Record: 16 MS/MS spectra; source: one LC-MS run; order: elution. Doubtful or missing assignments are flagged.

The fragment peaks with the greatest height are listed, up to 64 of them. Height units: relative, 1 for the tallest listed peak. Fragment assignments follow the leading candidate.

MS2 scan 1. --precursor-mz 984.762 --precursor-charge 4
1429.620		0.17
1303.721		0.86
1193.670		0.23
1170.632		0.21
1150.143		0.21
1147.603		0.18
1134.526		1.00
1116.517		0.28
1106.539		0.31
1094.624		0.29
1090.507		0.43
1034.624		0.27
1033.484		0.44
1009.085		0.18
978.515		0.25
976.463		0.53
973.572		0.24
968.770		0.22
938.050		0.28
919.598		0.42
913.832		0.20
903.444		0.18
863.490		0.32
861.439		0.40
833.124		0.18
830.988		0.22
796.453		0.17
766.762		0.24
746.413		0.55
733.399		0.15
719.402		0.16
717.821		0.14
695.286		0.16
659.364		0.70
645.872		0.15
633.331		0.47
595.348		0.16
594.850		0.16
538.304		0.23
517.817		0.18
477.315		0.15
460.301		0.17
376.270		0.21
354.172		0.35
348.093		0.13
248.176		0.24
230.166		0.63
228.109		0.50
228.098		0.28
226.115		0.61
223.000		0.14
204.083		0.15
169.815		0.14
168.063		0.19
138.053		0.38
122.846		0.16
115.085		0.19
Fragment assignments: y1 +K[TMT6plex] 376.270, y3 +WK[TMT6plex] 919.598, y3^2+ 460.301, y4 +D 1034.624, y4^2+ 517.817, y7 +PGD 1303.721, y8^2+ +K[TMT6plex] 830.988, y10^2+ +TI 938.050, y11^2+ +A 973.572, y12^2+ +A 1009.085, b4 633.331, b5 +I 746.413, b6 +N[Deamidated] 861.439, b9-17 1116.517, prec-64^4+ 968.770, internal PQQ 354.172, internal DWK[TMT6plex] 659.364, cleaved tag 230.166
Interpretation: [TMT6plex]-NTSTIN[Deamidated]NGTPQQAQSM[Oxidation]AATIK[TMT6plex]PGDDWK[TMT6plex]K[TMT6plex]
Assignment confidence: 0.80
Close rivals: [TMT6plex]-NTSTINN[Deamidated]GTPQQAQSM[Oxidation]AATIK[TMT6plex]PGDDWK[TMT6plex]K[TMT6plex], 0.10

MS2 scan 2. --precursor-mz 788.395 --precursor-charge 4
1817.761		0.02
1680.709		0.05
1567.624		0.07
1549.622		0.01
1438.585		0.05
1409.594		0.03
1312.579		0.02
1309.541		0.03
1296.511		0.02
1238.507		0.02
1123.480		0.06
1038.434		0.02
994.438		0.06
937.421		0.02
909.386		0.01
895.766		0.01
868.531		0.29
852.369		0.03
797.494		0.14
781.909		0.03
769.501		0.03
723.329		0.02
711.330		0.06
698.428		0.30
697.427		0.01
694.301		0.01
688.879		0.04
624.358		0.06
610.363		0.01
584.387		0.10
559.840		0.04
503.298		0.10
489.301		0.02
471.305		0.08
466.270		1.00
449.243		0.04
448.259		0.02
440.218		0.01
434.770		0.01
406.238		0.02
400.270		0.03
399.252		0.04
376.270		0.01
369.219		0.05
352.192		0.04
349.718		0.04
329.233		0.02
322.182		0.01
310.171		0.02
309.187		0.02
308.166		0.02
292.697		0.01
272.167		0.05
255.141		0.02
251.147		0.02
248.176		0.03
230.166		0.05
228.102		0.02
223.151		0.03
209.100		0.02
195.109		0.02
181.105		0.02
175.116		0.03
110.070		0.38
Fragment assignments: y1 +R 175.116, y2 +P 272.167, y3 +P 369.219, y4 +P 466.270, b1 +[TMT6plex]-V 329.233, b2 +A 400.270, b3 +A 471.305, b4 +I 584.387, b5 +N 698.428, b6 +V 797.494, b7 +A 868.531, b8^2+ +H 503.298, b9^2+ +L 559.840, b10^2+ +E 624.358, b11^2+ +E 688.879, b13^2+ +AD 781.909, b24^3+ 895.766, y2-17 255.141, y3-17 352.192, y4-18 448.259, y4-17 449.243, a6 769.501, internal AH-28 181.105, internal PP 195.109, internal AH 209.100, internal HL-28 223.151, internal HL 251.147, internal VAH 308.166, internal AHL 322.182, internal PARN[Deamidated] 440.218, imm. H 110.070, cleaved tag 230.166
Interpretation: [TMT6plex]-VAAINVAHLEEADEGPEPARN[Deamidated]GVDPPPR
Assignment confidence: 0.85
Close rivals: none found
Molecular formula: C133[13C]4H217N38[15N]O46; Order not shown by the fragments: A12-D13, E14-D24

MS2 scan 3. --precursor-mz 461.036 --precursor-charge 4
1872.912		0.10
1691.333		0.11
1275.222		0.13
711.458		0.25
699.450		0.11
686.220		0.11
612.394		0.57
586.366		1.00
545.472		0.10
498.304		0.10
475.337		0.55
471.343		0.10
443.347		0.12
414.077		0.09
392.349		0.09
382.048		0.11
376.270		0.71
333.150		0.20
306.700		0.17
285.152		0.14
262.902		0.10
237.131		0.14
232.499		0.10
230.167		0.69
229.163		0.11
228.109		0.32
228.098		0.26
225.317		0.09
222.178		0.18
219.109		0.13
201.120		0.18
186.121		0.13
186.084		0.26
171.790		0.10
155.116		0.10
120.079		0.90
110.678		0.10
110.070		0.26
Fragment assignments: y1 +K[TMT6plex] 376.270, y2 +V 475.337, y3 +H 612.394, y3^2+ 306.700, y4 +V 711.458, y7^2+ +ANV 498.304, b2 +K[TMT6plex]L 471.343, b3 +D 586.366, b4 +L 699.450, a2 443.347, internal AN 186.084, internal FA 219.109, internal VH 237.131, internal ANV 285.152, internal FAN 333.150, imm. H 110.070, imm. F 120.079, cleaved tag 230.167
Interpretation: K[TMT6plex]LDLFANVVHVK[TMT6plex]
Assignment confidence: 0.75
Close rivals: [TMT6plex]-KLDLFANVVHVK[TMT6plex], 0.25

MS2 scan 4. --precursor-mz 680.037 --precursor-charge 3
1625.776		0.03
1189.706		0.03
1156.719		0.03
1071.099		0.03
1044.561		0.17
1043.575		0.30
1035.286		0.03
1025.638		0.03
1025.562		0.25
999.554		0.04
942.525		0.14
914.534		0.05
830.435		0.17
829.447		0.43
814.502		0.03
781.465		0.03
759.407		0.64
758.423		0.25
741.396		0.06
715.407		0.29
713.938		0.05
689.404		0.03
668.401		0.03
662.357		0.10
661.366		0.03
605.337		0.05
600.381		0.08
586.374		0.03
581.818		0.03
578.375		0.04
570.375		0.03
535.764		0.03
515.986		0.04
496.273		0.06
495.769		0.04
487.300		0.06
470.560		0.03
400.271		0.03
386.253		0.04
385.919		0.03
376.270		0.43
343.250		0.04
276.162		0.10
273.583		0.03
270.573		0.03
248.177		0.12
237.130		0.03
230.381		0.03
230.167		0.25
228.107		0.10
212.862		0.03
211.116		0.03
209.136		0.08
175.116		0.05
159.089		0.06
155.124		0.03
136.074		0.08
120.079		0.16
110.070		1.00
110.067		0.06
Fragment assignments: y1 +K[TMT6plex] 376.270, y4 +GGN[Deamidated] 605.337, y5 +G 662.357, y6 +P 759.407, b1 +[TMT6plex]-I 343.250, b2 +G 400.271, b3 +S 487.300, b4 +L 600.381, b5 +D 715.407, b6 +N 829.447, b7 +I 942.525, b8 +T 1043.575, b8-18 1025.562, b9-18^2+ 581.818, a7 914.534, internal HV-28 209.136, internal HV 237.130, imm. H 110.070, cleaved tag 230.167
Interpretation: [TMT6plex]-IGSLDNITHVPGGGN[Deamidated]K[TMT6plex]
Assignment confidence: 0.98
Close rivals: none found
Molecular formula: C83[13C]8H150N22[15N]2O28; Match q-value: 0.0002; Order not shown by the fragments: H9-V10, G13-N15

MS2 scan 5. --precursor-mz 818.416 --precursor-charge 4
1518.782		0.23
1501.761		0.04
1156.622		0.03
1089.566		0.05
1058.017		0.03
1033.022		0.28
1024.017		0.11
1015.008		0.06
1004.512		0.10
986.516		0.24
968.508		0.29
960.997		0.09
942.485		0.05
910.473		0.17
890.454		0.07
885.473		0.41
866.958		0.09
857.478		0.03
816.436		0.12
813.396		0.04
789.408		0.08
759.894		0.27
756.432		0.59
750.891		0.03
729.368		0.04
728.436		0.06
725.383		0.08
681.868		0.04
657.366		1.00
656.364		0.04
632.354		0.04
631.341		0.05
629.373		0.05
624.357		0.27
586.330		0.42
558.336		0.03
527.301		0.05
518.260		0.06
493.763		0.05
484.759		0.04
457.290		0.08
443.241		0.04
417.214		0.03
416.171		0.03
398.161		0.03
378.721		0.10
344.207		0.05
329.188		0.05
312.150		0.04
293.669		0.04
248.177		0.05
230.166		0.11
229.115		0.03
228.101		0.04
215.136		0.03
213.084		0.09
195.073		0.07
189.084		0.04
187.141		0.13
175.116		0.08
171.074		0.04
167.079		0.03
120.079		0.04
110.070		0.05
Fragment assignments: y1 +R 175.116, b4 586.330, b5 +A 657.366, b6 +V 756.432, b7 +E 885.473, a4 558.336, a5 629.373, a6 728.436, a7 857.478, internal TS-18 171.074, internal TS 189.084, internal VE 229.115, cleaved tag 230.166
Interpretation: [TMT6plex]-LGEGAVEGSM[Oxidation]RVSPSIQPQPQSQPTSLSR at M+2
Assignment confidence: 0.55
Close rivals: none found

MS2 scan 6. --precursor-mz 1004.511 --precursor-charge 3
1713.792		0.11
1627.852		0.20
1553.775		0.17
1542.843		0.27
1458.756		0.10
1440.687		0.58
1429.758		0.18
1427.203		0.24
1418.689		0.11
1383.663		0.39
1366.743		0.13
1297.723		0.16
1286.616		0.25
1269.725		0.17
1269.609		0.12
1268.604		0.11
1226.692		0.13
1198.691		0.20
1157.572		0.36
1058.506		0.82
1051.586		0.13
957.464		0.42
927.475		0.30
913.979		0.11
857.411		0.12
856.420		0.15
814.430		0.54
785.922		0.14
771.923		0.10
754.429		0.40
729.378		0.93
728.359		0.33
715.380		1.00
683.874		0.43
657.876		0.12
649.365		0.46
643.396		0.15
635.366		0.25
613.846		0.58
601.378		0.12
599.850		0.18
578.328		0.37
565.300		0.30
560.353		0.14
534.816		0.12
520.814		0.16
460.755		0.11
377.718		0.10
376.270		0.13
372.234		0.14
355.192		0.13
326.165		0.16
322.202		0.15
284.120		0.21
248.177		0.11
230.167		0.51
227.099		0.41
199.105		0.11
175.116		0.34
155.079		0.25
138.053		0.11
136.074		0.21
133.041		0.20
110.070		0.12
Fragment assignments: y1 +R 175.116, y5 565.300, y6 +Y 728.359, y7 +Q 856.420, y8 +T 957.464, y9 +T 1058.506, y10 +V 1157.572, y11 +E 1286.616, y12 +P 1383.663, y13 +G 1440.687, y14 +L 1553.775, y15 +C[Carbamidomethyl] 1713.792, y15^2+ 857.411, b4 643.396, b4^2+ 322.202, b8^2+ 534.816, b9^2+ +S 578.328, b10 +A 1226.692, b10^2+ 613.846, b11 +A 1297.723, b11^2+ 649.365, b12^2+ +C[Carbamidomethyl] 729.378, b13^2+ +L 785.922, b14 +G 1627.852, b14^2+ 814.430, b16^2+ +PE 927.475, y11-18 1268.604, b5-17 754.429, b5-17^2+ 377.718, b8-17 1051.586, a10 1198.691, a11 1269.725, internal GP 155.079, internal PE-28 199.105, internal PE 227.099, internal GPE 284.120, internal PEV 326.165, imm. C(cam) 133.041, imm. Y 136.074, cleaved tag 230.167, y11-18 iso1 1269.609
Interpretation: [TMT6plex]-GLSRQPSLSAAC[Carbamidomethyl]LGPEVTTQYGGLYR at M+1
Assignment confidence: 0.99
Close rivals: none found
Molecular formula: C128[13C]4H213N36[15N]O41S; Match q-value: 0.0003; Order not shown by the fragments: G1-R4, Q5-L8, G22-Y25

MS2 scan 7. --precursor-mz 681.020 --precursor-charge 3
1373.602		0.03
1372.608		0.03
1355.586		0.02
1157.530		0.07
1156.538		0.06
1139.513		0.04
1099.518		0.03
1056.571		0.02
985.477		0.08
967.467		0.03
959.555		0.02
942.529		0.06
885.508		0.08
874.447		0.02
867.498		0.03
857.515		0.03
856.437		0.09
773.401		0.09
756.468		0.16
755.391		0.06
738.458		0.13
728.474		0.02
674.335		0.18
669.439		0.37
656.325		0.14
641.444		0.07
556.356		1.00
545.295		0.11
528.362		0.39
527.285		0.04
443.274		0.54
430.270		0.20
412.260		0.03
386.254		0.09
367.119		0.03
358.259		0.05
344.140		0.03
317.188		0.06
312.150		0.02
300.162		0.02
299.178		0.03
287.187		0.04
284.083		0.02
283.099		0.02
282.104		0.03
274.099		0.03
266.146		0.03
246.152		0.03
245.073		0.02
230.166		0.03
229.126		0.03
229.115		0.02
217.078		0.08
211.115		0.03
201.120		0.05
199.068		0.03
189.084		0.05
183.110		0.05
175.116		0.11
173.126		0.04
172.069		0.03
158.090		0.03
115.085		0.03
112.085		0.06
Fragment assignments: y1 +R 175.116, y2 +A 246.152, y3 +A 317.188, y4 +I 430.270, y5 +D 545.295, y6 +E 674.335, y7 +V 773.401, y8 +T[Dehydrated] 856.437, y9 +E 985.477, y10 +N 1099.518, y11 +G 1156.538, y13 +SE 1372.608, b1 +[TMT6plex]-G 287.187, b2 +V 386.254, b3 +G 443.274, b4 +I 556.356, b5 +I 669.439, b6 +S 756.468, b7 +E 885.508, b8 +G 942.529, b9 +N 1056.571, y1-17 158.090, y2-17 229.126, y3-18 299.178, y3-17 300.162, y4-18 412.260, y5-18 527.285, y6-18 656.325, y7-18 755.391, y9-18 967.467, y11-17 1139.513, y13-17 1355.586, b6-18 738.458, b7-18 867.498, a2 358.259, a4 528.362, a5 641.444, a6 728.474, a7 857.515, internal GN 172.069, internal IS-28 173.126, internal T[Dehydrated]V 183.110, internal SE-28 189.084, internal SE-18 199.068, internal IS 201.120, internal SE 217.078, internal VE 229.115, internal ED 245.073, internal SEG 274.099, internal ET[Dehydrated]V 312.150, internal VED 344.140, imm. R-17 112.085, cleaved tag 230.166, y13 iso1 1373.602
Interpretation: [TMT6plex]-GVGIISEGNET[Dehydrated]VEDIAAR
Assignment confidence: 0.50
Close rivals: [TMT6plex]-GVGIISEGNE[Dehydrated]TVEDIAAR, 0.40

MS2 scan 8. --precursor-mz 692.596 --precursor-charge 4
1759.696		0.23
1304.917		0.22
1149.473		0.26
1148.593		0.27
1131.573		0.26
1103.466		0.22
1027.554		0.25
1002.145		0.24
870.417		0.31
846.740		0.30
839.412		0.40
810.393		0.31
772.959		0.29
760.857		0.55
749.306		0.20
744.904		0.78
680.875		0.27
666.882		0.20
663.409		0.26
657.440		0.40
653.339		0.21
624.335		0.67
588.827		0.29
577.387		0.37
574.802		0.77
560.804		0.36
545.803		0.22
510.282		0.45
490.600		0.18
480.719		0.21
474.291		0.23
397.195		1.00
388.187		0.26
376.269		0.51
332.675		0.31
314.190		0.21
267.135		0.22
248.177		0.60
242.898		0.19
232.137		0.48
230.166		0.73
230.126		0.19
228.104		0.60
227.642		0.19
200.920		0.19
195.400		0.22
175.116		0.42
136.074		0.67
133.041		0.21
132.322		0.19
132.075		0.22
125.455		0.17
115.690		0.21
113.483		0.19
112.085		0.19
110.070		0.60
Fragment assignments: y1 +R 175.116, y2 +G 232.137, y5^2+ +RFE 332.675, y6^2+ +E 397.195, y12^2+ 760.857, y13^2+ +V 810.393, b6^2+ 510.282, b7 +E 1148.593, b7^2+ 574.802, b8^2+ +V 624.335, b9^2+ +L 680.875, b10^2+ +Q 744.904, y6-18^2+ 388.187, b7-17 1131.573, imm. R-17 112.085, imm. Y 136.074, cleaved tag 230.166
Interpretation: [TMT6plex]-ILRYEN[Deamidated]EVLQLEEDERFEGR
Assignment confidence: 0.85
Close rivals: none found
Molecular formula: C118[13C]4H192N31[15N]O41; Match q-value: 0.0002; Order not shown by the fragments: I1-N6, L11-D14, R16-E18

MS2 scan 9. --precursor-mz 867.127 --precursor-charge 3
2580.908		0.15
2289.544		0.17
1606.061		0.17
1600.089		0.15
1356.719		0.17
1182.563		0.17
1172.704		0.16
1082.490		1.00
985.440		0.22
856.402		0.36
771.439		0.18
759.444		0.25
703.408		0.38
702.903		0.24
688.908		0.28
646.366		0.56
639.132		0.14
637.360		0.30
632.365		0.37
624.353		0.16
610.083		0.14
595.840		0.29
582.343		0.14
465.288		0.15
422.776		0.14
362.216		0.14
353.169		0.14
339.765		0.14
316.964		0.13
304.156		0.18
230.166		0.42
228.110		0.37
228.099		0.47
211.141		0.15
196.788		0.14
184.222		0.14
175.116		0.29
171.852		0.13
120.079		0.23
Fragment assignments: y1 +R 175.116, y2 +E 304.156, y8 856.402, y9 +E 985.440, y10 +P 1082.490, b5^2+ 465.288, b7^2+ +NF 595.840, b8^2+ +T 646.366, b9^2+ +L 702.903, b10^2+ +I 759.444, b8-18^2+ 637.360, internal IP 211.141, imm. F 120.079, cleaved tag 230.166, b9^2+ iso1 703.408
Interpretation: [TMT6plex]-AVGK[TMT6plex]DNFTLIPEGVN[Ammonia-loss]GIEER
Assignment confidence: 0.35
Close rivals: none found

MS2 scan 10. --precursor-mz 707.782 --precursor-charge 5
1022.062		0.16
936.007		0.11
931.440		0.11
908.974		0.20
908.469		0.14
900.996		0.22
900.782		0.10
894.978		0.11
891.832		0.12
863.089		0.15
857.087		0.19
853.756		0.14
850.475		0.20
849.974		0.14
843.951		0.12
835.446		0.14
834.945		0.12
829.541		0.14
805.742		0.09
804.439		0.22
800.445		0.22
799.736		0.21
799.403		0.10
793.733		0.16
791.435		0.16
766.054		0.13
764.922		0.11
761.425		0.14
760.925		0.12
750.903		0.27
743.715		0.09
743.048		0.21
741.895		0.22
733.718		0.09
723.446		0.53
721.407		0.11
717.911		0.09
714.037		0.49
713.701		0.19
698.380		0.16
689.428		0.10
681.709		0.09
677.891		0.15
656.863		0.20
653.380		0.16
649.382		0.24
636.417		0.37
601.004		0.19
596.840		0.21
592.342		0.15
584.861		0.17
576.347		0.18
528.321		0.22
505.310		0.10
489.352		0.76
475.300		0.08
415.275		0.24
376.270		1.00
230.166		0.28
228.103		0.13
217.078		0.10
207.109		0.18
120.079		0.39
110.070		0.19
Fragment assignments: y1 +K[TMT6plex] 376.270, y2 +I 489.352, y3 +F 636.417, y4 +S 723.446, b3 +[TMT6plex]-K[TMT6plex]IE 829.541, b3^2+ 415.275, b5^2+ +PE 528.321, b6^2+ +L 584.861, b7^2+ +E 649.382, b8^2+ +G 677.891, b9^2+ +S 721.407, b10^2+ +S 764.922, b11^2+ +A 800.445, b12^2+ +V 849.974, b16^3+ 713.701, b6-17^2+ 576.347, b11-18^2+ 791.435, imm. H 110.070, imm. F 120.079, cleaved tag 230.166, b16^3+ iso1 714.037, b12^2+ iso1 850.475
Interpretation: [TMT6plex]-K[TMT6plex]IEPELEGSSAVTSHDSSTNGLISFIK[TMT6plex] at M+1
Assignment confidence: 0.85
Close rivals: [TMT6plex]-K[TMT6plex]IEPELEGSSAVTSHDSSTN[Deamidated]GLISFIK[TMT6plex], 0.10
Molecular formula: C147[13C]12H260N35[15N]3O51; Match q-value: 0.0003; Order not shown by the fragments: K1-E3, P4-E5, T13-D16, S17-I23

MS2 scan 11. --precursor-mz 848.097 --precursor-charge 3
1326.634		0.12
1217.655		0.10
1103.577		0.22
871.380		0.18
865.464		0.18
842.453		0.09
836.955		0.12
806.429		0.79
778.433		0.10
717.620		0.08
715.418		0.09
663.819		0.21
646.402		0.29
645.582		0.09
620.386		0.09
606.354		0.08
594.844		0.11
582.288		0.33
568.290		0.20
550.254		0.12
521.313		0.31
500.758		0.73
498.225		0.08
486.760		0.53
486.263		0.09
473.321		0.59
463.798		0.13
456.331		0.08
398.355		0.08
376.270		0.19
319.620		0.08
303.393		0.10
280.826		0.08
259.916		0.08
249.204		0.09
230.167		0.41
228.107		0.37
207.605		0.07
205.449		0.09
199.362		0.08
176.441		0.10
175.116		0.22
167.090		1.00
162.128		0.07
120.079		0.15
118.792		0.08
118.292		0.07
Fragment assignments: y1 +K[TMT6plex] 376.270, y2 +P 473.321, y3 +F 620.386, y7 1103.577, b4 646.402, b5 +C[Carbamidomethyl] 806.429, b6^2+ +H[Carbamidomethyl] 500.758, b7^2+ +Y 582.288, b8 +Y 1326.634, b8^2+ 663.819, a5 778.433, imm. F 120.079, cleaved tag 230.167
Interpretation: [TMT6plex]-VLGFC[Carbamidomethyl]H[Carbamidomethyl]YYLPEEQFPK[TMT6plex]
Assignment confidence: 0.90
Close rivals: none found
Molecular formula: C115[13C]8H178N24[15N]2O30S; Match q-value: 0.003; Order not shown by the fragments: V1-F4, P10-Q13

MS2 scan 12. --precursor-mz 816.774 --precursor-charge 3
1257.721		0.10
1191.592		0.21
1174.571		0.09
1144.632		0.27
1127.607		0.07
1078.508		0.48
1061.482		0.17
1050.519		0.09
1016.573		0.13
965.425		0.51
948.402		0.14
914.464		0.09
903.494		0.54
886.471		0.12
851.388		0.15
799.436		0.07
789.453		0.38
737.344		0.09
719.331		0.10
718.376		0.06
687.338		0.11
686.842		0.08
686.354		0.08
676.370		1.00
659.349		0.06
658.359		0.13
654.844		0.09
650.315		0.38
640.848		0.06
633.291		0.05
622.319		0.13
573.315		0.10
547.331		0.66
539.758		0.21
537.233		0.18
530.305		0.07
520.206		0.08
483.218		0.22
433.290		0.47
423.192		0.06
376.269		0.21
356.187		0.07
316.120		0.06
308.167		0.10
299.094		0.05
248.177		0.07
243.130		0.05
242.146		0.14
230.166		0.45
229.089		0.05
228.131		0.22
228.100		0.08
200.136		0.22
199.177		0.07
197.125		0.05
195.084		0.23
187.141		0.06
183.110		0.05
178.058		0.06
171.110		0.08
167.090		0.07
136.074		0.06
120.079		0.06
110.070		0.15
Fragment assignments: y1 +K[TMT6plex] 376.269, y2 +G 433.290, y3 +N 547.331, y4 +E 676.370, y5 +I 789.453, y6 +N 903.494, y7 +I 1016.573, y9 +GA 1144.632, y10 +I 1257.721, b2 +GH 195.084, b3 +L 308.167, b4 +D 423.192, b5 +N 537.233, b6 +I 650.315, b7 +S 737.344, b8 +N 851.388, b9 +N 965.425, b9^2+ 483.218, b10 +L 1078.508, b10^2+ 539.758, b11 +L 1191.592, y3-17 530.305, y4-18 658.359, y4-17 659.349, y6-17 886.471, y9-17 1127.607, b5-17 520.206, b6-17 633.291, b7-18 719.331, b9-17 948.402, b10-17 1061.482, b11-17 1174.571, a2 167.090, a6 622.319, a10 1050.519, internal IG 171.110, internal NI-28 200.136, internal NI 228.131, internal NN 229.089, internal IGA 242.146, internal IE 243.130, internal SNN 316.120, internal GAIN 356.187, imm. H 110.070, cleaved tag 230.166
Interpretation: GHLDNISNNLLIGAINIENGK[TMT6plex]
Assignment confidence: 0.99
Close rivals: none found
Molecular formula: C103[13C]4H179N30[15N]O34; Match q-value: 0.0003; Order not shown by the fragments: G1-H2, G13-A14

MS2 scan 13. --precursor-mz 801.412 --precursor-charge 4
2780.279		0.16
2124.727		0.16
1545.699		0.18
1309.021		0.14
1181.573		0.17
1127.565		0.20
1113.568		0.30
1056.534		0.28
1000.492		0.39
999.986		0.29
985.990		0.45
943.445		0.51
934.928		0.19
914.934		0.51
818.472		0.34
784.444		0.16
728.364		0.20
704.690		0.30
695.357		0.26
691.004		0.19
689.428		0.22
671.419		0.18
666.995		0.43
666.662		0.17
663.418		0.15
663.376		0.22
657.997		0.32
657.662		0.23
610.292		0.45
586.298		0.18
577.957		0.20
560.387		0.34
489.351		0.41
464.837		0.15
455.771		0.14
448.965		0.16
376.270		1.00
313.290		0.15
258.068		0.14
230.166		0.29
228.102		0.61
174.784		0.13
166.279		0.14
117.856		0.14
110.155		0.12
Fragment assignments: y1 +K[TMT6plex] 376.270, y2 +I 489.351, y3 +A 560.387, y4 +E 689.428, y5 +E 818.472, b15^2+ 914.934, b15^3+ 610.292, b16^2+ +G 943.445, b17^2+ +L 999.986, b17^3+ 666.995, b18^2+ +L 1056.534, b18^3+ 704.690, b19^3+ +A 728.364, b20^2+ +A 1127.565, y4-18 671.419, b16-17^2+ 934.928, cleaved tag 230.166, b17^2+ iso1 1000.492
Interpretation: [TMT6plex]-RPEC[Carbamidomethyl]FGPALRGEGGN[Deamidated]GLLAAMEEAIK[TMT6plex]
Assignment confidence: 0.75
Close rivals: none found

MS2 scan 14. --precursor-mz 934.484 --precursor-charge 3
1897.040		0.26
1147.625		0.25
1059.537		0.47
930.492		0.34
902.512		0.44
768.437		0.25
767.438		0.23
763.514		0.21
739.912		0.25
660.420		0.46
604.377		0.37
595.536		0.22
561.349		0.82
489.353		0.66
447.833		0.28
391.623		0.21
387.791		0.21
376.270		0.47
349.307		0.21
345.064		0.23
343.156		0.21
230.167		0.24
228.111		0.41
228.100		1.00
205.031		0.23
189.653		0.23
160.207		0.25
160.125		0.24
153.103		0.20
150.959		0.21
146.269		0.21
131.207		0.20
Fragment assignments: y1 +K[TMT6plex] 376.270, y2 +I 489.353, y3 +D 604.377, y4 +Y 767.438, y5 +Y 930.492, y6 +E 1059.537, b3 +[TMT6plex]-IFA 561.349, b4 +V 660.420, b7 +GGQ 902.512, internal LDN 343.156, cleaved tag 230.167
Interpretation: [TMT6plex]-IFAVGGQN[Deamidated]GLGGLDNVEYYDIK[TMT6plex]
Assignment confidence: 0.75
Close rivals: [TMT6plex]-IFAVGGQNGLGGLDN[Deamidated]VEYYDIK[TMT6plex], 0.15

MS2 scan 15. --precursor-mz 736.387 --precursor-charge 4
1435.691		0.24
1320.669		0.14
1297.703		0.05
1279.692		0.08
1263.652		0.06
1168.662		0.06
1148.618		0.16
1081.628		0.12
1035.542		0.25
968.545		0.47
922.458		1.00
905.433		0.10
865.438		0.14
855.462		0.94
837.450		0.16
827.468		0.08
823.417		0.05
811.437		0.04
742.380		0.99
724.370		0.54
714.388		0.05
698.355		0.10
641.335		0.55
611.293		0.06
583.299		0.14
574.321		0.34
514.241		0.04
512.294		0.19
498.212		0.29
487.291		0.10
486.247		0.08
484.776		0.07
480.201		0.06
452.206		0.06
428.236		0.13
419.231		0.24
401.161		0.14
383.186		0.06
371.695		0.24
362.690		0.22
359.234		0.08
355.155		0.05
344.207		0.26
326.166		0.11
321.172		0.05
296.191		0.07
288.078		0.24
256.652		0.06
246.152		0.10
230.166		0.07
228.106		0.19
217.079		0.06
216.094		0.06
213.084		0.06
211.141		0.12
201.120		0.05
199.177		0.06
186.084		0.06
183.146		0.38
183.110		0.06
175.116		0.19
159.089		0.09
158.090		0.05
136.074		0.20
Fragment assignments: y1 +R 175.116, y2 +A 246.152, y3 +L 359.234, y4 +Q 487.291, y5 +S 574.321, y7 +QY 865.438, y8 +G 922.458, y9 +L 1035.542, y10 +L 1148.618, y11 +D 1263.652, y12 +G 1320.669, y13 +N[Deamidated] 1435.691, y15^2+ +PL 823.417, b1 +[TMT6plex]-N 344.207, b3 +PA 512.294, b4 +E 641.335, b5 +T 742.380, b6 +L 855.462, b7 +L 968.545, b8 +L 1081.628, b9 +S 1168.662, b10 +E 1297.703, y1-17 158.090, y8-17 905.433, b5-18 724.370, b6-18 837.450, b10-18 1279.692, a5 714.388, a6 827.468, internal LS-18 183.110, internal PL-28 183.146, internal GQ 186.084, internal LS 201.120, internal PL 211.141, internal SQ 216.094, internal SE 217.079, internal N[Deamidated]GD 288.078, internal PLN[Deamidated] 326.166, internal PLN[Deamidated]G 383.186, internal LN[Deamidated]GD 401.161, internal PLN[Deamidated]GD 498.212, internal PLN[Deamidated]GDL 611.293, imm. Y 136.074, cleaved tag 230.166
Interpretation: [TMT6plex]-NPAETLLLSEPLN[Deamidated]GDLLGQYSQLAR
Assignment confidence: 0.90
Close rivals: none found
Molecular formula: C127[13C]4H213N32[15N]O43; Order not shown by the fragments: P2-A3, P11-L12, Q19-Y20

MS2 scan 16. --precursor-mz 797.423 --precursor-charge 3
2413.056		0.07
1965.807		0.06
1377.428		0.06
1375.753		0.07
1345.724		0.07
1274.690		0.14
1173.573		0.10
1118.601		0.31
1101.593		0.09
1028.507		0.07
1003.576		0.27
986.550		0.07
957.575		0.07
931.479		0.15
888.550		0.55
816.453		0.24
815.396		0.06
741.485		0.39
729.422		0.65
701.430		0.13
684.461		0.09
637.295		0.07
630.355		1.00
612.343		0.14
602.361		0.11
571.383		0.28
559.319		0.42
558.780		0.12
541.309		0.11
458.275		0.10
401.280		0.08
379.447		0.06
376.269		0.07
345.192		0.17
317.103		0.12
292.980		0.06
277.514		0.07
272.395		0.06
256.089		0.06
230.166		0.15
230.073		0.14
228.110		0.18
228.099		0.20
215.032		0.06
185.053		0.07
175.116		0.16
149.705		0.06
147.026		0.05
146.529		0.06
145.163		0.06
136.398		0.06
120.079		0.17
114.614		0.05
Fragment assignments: y1 +R 175.116, y3 +LL 401.280, y5 +GL 571.383, y6 +L 684.461, y7 +G 741.485, y8 +F 888.550, y9 +N[Deamidated] 1003.576, y10 +D 1118.601, y12 +GV 1274.690, y13 +A 1345.724, b1 +[TMT6plex]-D 345.192, b2 +L 458.275, b3 +T 559.319, b4 +A 630.355, b5 +V 729.422, b6 +S 816.453, b7 +N[Deamidated] 931.479, b10 +NAG 1173.573, y9-17 986.550, b3-18 541.309, b4-18 612.343, a4 602.361, a5 701.430, internal N[Deamidated]N 230.073, internal SN[Deamidated]N 317.103, imm. F 120.079, cleaved tag 230.166
Interpretation: [TMT6plex]-DLTAVSN[Deamidated]NAGVDN[Deamidated]FGLGLLLR
Assignment confidence: 0.95
Close rivals: none found
Molecular formula: C102[13C]4H173N26[15N]O35; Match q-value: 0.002; Order not shown by the fragments: G17-L18

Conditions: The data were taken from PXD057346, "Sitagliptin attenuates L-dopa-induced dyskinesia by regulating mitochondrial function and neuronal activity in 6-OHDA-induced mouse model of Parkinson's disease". The biological material was derived from Mus musculus. Sample details: run type: fraction series; material: striatum; mixed conditions: vehicle + L-dopa and sitagliptin + L-dopa; fraction: fraction 03. The digest was prepared with trypsin. Instrument and fragmentation method: Orbitrap Exploris 240, HCD.